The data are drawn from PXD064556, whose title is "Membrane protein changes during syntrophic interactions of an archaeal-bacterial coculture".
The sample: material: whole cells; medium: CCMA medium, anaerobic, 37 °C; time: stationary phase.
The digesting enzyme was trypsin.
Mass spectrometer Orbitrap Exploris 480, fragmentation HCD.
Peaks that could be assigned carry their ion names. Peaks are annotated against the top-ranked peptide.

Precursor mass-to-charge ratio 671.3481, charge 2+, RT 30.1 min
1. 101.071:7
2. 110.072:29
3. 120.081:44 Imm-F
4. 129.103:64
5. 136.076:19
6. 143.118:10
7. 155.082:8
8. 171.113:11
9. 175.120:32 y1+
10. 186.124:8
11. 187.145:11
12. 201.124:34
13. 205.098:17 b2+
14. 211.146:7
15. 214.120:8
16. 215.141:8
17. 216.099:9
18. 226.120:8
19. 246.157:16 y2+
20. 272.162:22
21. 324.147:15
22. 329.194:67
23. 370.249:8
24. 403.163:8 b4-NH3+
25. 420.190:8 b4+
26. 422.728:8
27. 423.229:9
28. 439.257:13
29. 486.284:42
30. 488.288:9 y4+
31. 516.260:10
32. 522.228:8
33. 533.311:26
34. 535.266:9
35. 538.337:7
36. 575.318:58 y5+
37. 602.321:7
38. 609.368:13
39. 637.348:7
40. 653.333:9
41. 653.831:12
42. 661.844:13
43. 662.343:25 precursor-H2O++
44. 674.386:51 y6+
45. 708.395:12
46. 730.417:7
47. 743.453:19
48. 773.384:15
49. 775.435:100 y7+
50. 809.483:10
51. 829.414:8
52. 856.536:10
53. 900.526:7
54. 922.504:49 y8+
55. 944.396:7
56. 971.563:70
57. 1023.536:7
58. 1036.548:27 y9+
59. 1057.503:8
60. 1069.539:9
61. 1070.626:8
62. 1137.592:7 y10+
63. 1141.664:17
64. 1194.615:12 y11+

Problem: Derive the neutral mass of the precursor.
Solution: Computed: 1340.682 Da. Method: (m/z − 1.00728) × 2.

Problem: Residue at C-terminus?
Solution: R, that is, arginine.

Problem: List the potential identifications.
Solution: FGTNFTVSIEAR (confidence 0.99)

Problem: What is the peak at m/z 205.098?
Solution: m/z 205.098 corresponds to b2+, i.e. the first 2 residues (FG), charge 1+.